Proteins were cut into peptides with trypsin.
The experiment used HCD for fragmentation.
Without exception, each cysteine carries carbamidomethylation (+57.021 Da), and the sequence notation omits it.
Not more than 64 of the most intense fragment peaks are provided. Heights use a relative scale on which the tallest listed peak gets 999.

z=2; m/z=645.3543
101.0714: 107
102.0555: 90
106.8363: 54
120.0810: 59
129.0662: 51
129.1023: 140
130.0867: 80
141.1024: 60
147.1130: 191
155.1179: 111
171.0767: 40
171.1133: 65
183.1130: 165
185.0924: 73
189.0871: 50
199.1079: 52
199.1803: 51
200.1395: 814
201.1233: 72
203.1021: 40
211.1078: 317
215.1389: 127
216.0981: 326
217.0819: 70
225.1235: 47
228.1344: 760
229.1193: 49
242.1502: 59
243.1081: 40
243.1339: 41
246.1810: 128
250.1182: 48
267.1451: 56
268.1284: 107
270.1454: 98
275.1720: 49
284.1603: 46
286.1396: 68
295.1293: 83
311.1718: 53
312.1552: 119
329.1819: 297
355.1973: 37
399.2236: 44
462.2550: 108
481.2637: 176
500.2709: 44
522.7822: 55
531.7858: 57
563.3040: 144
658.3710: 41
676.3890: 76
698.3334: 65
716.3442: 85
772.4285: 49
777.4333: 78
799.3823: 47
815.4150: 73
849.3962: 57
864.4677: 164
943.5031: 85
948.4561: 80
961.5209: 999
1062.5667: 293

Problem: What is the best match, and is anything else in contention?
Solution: NLTPSTLTSEVK
Probability: 99%
Next best: -

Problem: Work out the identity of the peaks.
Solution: 961.5209 = y(9); 200.1395 = a(2); 228.1344 = b(2); 211.1078 = b(2)-17; 329.1819 = b(3); 1062.5667 = y(10); 147.1130 = y(1); 481.2637 = y(9)^2; 864.4677 = y(8); 563.3040 = y(5); 129.1023 = y(1)-18; 246.1810 = y(2); 215.1389 = int. LT; 312.1552 = b(3)-17; 462.2550 = y(4); 268.1284 = int. TPS-18; 102.0555 = immonium E; 943.5031 = y(9)-18; 130.0867 = y(1)-17; 777.4333 = y(7); 676.3890 = y(6); 185.0924 = int. PS; 201.1233 = int. EV-28; 217.0819 = int. SE; 286.1396 = int. TPS; 171.1133 = int. TP-28; 531.7858 = y(10)^2; 522.7822 = y(10)-18^2; 311.1718 = b(3)-18; 199.1079 = int. TP; 189.0871 = int. ST; 229.1193 = int. EV; 399.2236 = int. LTPS; 500.2709 = int. PSTLT; 658.3710 = y(6)-18; 171.0767 = int. ST-18